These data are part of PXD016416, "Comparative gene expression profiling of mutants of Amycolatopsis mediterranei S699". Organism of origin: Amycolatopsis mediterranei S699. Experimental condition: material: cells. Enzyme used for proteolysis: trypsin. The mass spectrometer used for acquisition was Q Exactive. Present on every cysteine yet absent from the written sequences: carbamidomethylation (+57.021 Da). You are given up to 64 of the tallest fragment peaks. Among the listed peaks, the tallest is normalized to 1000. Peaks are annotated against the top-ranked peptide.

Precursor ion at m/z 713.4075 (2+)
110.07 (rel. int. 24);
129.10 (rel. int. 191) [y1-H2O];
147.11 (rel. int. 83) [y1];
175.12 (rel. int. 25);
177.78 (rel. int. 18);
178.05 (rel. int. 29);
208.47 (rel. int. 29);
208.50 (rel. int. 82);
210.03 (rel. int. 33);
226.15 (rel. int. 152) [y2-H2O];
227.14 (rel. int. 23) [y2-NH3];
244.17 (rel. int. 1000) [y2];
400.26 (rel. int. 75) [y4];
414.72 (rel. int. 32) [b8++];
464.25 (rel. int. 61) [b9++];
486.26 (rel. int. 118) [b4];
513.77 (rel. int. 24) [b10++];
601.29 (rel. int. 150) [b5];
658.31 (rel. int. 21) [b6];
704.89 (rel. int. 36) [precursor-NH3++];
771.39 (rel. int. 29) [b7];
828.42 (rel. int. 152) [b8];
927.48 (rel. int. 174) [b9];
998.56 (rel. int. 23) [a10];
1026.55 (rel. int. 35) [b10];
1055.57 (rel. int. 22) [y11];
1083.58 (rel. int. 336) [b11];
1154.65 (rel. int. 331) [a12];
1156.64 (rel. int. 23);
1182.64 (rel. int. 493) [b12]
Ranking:
1. RLTDDGIGVVGVPK, 99%
Chemical formula: C62H108N18O20
Calculated mass: 1424.7987 Da
Precursor error: +1.2 ppm
Explained intensity: 93%
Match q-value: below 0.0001
Taxon: Amycolatopsis mediterranei
Measured neutral mass: 1424.800 Da
Order taken from the database: R1-T3